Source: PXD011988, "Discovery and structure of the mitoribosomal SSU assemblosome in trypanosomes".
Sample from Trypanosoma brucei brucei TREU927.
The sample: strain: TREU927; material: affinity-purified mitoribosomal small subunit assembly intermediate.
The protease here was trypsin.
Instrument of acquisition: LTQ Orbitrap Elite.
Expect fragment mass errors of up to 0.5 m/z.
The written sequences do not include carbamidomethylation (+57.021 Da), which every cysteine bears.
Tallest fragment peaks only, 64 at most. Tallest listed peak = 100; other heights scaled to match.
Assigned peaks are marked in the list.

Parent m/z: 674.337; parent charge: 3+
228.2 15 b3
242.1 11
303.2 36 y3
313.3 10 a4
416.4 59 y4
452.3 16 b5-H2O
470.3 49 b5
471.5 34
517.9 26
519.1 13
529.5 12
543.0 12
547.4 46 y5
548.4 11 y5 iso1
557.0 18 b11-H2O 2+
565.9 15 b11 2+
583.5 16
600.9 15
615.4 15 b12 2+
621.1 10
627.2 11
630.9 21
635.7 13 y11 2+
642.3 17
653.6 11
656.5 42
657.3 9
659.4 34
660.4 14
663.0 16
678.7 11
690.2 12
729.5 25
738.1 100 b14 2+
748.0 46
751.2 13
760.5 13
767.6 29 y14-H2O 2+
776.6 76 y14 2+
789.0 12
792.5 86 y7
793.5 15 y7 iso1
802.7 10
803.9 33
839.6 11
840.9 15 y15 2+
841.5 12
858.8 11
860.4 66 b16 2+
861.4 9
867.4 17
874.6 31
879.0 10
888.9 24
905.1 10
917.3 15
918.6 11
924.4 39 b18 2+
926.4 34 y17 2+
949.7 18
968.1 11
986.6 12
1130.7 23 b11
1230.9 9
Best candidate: GLGLEPNAQSYVNMMLGAR
Confidence in the match: very high
Alternatives: -
Mods: none; Theoretical neutral mass: 2019.9870 Da; From protein: Mitochondrial RNA binding complex 1 subunit (Tb10.70.7960, Q38CK0); Protein positions: 172-190; Protein's organism: Trypanosoma brucei